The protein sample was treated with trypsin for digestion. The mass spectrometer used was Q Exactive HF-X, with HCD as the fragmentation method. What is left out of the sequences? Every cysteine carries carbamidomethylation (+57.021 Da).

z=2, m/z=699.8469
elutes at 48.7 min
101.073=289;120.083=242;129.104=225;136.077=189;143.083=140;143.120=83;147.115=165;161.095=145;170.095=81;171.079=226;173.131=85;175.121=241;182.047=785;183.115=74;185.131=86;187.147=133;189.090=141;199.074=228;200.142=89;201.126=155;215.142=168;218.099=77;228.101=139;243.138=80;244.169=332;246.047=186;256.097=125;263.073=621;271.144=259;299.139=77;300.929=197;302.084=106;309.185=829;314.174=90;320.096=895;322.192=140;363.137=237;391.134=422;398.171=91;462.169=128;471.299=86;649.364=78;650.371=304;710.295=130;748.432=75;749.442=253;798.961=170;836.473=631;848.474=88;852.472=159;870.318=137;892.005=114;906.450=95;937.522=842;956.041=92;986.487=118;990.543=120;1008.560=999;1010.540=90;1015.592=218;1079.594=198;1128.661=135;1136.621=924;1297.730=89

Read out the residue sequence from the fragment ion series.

Neutral precursor mass: 1397.679 Da, from m/z 699.8469 at charge 2+.

y ladder from the C-terminus, baseline water + proton = 19.018:
y1 175.121: +156.103 = R
y2 322.192: +147.071 = F
y ion 650.371: +328.179 = a stretch of undetermined residues
y ion 749.442: +99.071 = V
y ion 836.473: +87.031 = S
y ion 937.522: +101.049 = T
y ion 1008.560: +71.038 = A
y ion 1079.594: +71.034 = A
y ion 1136.621: +57.027 = G
Final y -> MH+: 262.07 = a gap (could be D + M(+15.99), or M + M, in either order)

b-ion series, N-terminus onward, starting at 1.007 (a proton):
b2 263.073: +262.066 = a gap (could be D + M(+15.99), or M + M, in either order)
b3 320.096: +57.023 = G
b4 391.134: +71.038 = A
b5 462.169: +71.035 = A

What the steps support is [gap 262.066]GAATSV[gap 328.179]FR; they leave the rest open.

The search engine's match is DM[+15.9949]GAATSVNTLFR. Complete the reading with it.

DM[+15.9949] accounts for the 262.066 gap (calc. 262.062).
NTL accounts for the 328.179 gap (calc. 328.175).
Calculated mass 1397.661 Da; observed 1397.679 Da.

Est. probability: 0.99
Fragment annotation: {"y1": 175.121, "y2": 322.192, "y5": 650.371, "y6": 749.442, "y7": 836.473, "y8": 937.522, "y9": 1008.560, "y10": 1079.594, "y11": 1136.621, "b2": 263.073, "b3": 320.096, "b4": 391.134, "b5": 462.169, "y9-H2O": 990.543, "b2-CH4SO": 199.074, "b3-CH4SO": 256.097, "b3-H2O": 302.084, "b5-CH4SO": 398.171, "a4": 363.137, "int(AA)": 143.083, "int(TS-CO)": 161.095, "int(TS-H2O)": 171.079, "int(TL-CO)": 187.147, "int(TS)": 189.090, "int(TL)": 215.142, "imm F": 120.083}